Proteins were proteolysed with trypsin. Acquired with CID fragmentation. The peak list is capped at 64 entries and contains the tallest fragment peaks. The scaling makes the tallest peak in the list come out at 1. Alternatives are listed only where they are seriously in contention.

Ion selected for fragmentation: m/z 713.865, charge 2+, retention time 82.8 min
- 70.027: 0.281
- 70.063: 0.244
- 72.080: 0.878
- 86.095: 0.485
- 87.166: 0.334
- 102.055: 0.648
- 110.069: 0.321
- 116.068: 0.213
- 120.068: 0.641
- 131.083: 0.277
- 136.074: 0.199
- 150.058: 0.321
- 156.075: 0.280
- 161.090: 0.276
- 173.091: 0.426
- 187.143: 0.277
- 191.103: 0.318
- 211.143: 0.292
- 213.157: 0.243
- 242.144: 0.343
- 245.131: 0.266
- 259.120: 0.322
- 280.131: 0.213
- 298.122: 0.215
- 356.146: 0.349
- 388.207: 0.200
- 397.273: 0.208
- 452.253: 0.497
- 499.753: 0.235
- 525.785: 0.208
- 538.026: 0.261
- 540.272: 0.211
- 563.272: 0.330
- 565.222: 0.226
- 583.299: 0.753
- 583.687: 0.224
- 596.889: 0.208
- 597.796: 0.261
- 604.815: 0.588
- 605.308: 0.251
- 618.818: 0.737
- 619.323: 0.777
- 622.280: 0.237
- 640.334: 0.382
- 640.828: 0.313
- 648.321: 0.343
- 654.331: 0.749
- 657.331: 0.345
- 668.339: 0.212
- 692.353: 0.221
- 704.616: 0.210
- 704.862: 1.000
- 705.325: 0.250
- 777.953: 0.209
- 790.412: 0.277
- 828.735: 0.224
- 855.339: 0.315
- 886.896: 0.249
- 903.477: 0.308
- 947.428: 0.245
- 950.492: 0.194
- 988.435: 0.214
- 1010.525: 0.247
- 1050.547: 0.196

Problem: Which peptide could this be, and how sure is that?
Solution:
  LPEEAIHLFDAAT (99%)

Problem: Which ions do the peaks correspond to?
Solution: P immonium = 70.063; L/I immonium = 86.095; y1-H2O = 102.055; H immonium = 110.069; y2-H2O = 173.091; y2 = 191.103; b2 = 211.143; int. PEE = 356.146; b8 2+ = 452.253; b9 2+ = 525.785; b5 = 540.272; b10 2+ = 583.299; b11 2+ = 618.818; b11 2+ iso1 = 619.323; y12-H2O 2+ = 648.321; b12 2+ = 654.331; y12 2+ = 657.331; parent-H2O 2+ = 704.862; b7 = 790.412; b8 = 903.477; b9 = 1050.547

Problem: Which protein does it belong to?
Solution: ABC-type D-xylose/L-arabinose transporter (ugpC3, I3R8K3), residues 346 to 358.

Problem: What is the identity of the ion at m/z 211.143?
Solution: At m/z 211.143 the ion is b2, which denotes the first 2 residues (LP), charge 1+.